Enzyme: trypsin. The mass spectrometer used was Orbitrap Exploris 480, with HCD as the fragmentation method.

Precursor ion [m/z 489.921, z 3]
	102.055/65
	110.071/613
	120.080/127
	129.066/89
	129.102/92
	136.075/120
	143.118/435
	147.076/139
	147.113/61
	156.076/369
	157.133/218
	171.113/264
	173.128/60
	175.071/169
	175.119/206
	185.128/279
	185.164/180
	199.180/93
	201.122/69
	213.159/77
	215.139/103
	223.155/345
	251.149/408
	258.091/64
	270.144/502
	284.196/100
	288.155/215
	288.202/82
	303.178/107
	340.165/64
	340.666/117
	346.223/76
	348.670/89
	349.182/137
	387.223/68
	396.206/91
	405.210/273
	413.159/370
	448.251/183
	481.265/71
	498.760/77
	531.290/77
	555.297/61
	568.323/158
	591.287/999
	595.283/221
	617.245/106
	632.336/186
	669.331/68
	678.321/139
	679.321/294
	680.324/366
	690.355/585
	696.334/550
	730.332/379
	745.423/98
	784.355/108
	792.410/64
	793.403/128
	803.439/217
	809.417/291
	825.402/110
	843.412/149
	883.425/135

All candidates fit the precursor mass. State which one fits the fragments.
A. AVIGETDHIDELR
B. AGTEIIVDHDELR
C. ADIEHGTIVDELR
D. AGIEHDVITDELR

B

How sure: 0.99
Ion assignments: 110.071: imm(H) | 175.119: y1 | 883.425: y7 | 784.355: y6 | 129.066: b2 | 288.202: y2 | 498.760: y8++ | 669.331: y5 | 102.055: imm(E) | 555.297: y9++
Likely interfering peptide: HLLGFPC(+57.02)H, charge 2, m/z 490.74; its peaks: 156.076: y1 | 251.149: b2 | 413.159: y3 | 568.323: b5 | 617.245: y5 | 730.332: y6 | 825.402: b7 | 843.412: y7